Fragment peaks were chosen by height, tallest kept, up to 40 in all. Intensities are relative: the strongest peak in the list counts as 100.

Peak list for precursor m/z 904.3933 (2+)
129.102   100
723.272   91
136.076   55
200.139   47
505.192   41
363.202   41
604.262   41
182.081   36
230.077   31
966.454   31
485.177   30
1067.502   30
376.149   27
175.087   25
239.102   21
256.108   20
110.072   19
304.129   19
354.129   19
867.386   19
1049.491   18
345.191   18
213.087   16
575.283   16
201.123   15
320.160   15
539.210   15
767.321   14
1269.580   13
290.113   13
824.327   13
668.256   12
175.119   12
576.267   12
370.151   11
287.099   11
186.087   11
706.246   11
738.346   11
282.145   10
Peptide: AKYPDYEVTW[+15.9949]ANDGY, probability 0.90
Chemical formula: C83H110N18O28 | Share of listed intensity explained: 70% | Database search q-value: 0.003 | Protein: 14 kDa phosphohistidine phosphatase (PHPT1, Q9NRX4) | Position in protein: 111-125 | Residues the ladder does not order: A1-K2, P4-D5, A11-N12
Interpreted peaks: 136.08: immonium Y; 182.08: y(1); 186.09: int(AN); 200.14: b(2); 201.12: int(VT); 213.09: int(PD); 230.08: int(ND); 239.10: y(2); 287.10: int(NDG); 304.13: int(TW[+15.9949]); 345.19: b(3)-H2O; 354.13: y(3); 363.20: b(3); 376.15: int(YPD); 505.19: int(PDYE); 539.21: y(5); 575.28: b(5); 604.26: int(PDYEV); 723.27: y(6)-H2O; 738.35: b(6); 824.33: y(7)-H2O; 867.39: b(7); 966.45: b(8); 1049.49: b(9)-H2O; 1067.50: b(9); 1269.58: b(10)

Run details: The sample was obtained from Homo sapiens. Sample conditions: material: right atrium biopsy; clinical group: mitral valve regurgitation; fraction: 9. Protease used: trypsin. MS/MS on Q Exactive, fragmentation by HCD.